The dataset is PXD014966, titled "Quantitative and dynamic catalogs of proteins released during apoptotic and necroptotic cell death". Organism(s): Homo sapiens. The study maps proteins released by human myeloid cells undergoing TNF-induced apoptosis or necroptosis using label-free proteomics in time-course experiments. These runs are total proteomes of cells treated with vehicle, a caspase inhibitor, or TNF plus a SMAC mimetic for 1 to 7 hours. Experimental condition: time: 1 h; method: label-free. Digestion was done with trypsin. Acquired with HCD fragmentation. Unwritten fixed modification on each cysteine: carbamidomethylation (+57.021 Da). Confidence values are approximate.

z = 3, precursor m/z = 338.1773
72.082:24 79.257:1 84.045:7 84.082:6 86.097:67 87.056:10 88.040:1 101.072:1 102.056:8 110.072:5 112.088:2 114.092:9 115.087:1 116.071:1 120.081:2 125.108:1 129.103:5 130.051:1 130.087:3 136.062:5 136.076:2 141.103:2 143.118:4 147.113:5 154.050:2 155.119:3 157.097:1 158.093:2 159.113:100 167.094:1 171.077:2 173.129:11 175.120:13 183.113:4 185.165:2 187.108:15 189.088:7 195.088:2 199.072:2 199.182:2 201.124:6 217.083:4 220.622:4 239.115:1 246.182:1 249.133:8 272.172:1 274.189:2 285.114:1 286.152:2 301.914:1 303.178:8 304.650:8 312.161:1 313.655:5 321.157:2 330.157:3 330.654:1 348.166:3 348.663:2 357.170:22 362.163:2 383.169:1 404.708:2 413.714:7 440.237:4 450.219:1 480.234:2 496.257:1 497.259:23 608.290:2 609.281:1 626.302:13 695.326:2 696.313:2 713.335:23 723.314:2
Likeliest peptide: SVLSEGHQR - 99%
Intensity explained: 81%; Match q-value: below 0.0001; Measured neutral mass: 1011.510 Da; Stretches of unproven order: S1-V2
Explained peaks: imm. V = 72.082; imm. E-H2O = 84.045; imm. L/I = 86.097; imm. Q = 101.072; imm. E = 102.056; imm. H = 110.072; imm. R-NH3 = 112.088; y(1)-NH3+ = 158.093; a(2)+ = 159.113; int(GH-CO) = 167.094; int(LS-CO) = 173.129; y(1)+ = 175.120; int(LS-H2O) = 183.113; b(2)+ = 187.108; int(SE-CO) = 189.088; int(GH) = 195.088; int(SE-H2O) = 199.072; int(LS) = 201.124; int(SE) = 217.083; y(3)++ = 220.622; y(4)++ = 249.133; y(2)-NH3+ = 286.152; y(2)+ = 303.178; y(5)-H2O++ = 304.650; y(5)++ = 313.655; y(6)-H2O++ = 348.166; y(6)++ = 357.170; y(7)-H2O++ = 404.708; y(7)++ = 413.714; y(3)+ = 440.237; y(4)-NH3+ = 480.234; y(4)+ = 497.259; y(5)-H2O+ = 608.290; y(5)-NH3+ = 609.281; y(5)+ = 626.302; y(6)-H2O+ = 695.326; y(6)-NH3+ = 696.313; y(6)+ = 713.335